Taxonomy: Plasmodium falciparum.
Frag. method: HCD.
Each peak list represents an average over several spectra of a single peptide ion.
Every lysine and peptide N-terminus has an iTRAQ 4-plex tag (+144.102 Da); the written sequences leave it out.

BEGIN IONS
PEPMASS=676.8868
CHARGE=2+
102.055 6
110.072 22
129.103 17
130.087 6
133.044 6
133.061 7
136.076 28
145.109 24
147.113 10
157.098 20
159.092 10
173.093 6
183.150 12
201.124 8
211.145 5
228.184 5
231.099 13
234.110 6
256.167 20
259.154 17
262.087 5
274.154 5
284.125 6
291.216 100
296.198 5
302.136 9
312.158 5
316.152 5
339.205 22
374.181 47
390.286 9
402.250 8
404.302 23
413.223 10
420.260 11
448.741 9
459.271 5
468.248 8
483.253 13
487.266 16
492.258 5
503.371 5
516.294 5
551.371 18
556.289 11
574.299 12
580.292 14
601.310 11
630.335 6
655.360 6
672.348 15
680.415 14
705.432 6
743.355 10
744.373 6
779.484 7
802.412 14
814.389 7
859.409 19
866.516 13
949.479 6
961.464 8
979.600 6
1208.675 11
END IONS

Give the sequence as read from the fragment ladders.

The neutral mass calculated from the precursor m/z 676.8868 and charge 2+ is 1351.759 Da.

Beginning at water plus a proton (19.018), read the y ions from the C-terminus:
y1 291.216: +272.198 = K(+144.10)
y2 404.302: +113.086 = L/I
y3 551.371: +147.069 = F
y4 680.415: +129.044 = E
y5 779.484: +99.069 = V
y6 866.516: +87.032 = S
y7 979.600: +113.084 = L/I
MH+ - last y ion: 373.17 = possibly D + N, after taking off the terminal +144.10

Take a proton (1.007) as the start and read the b series from the N-terminus:
b1 259.154: +258.147 = N with the terminal +144.10
b2 374.181: +115.027 = D
b3 487.266: +113.085 = L/I
b4 574.299: +87.033 = S
b6 802.412: +228.113 = possibly D + L/I, or E + V, or M + P
b7 949.479: +147.067 = F
Spacing between the final b ion and MH+ minus water: 385.28 = possibly K(+144.10) + L/I

The peptide assignment is NDLSVEFIK, for which the calculated mass is 1351.759 Da. Telling L from I takes more than these masses.

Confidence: 99%
Assigned peaks:
102.055  immonium E
145.109  tag ion
259.154  b1
291.216  y1
316.152  internal DLS
374.181  b2
404.302  y2
459.271  a3
487.266  b3
551.371  y3
556.289  b4-H2O
574.299  b4
655.360  b5-H2O
680.415  y4
779.484  y5
802.412  b6
866.516  y6
949.479  b7
979.600  y7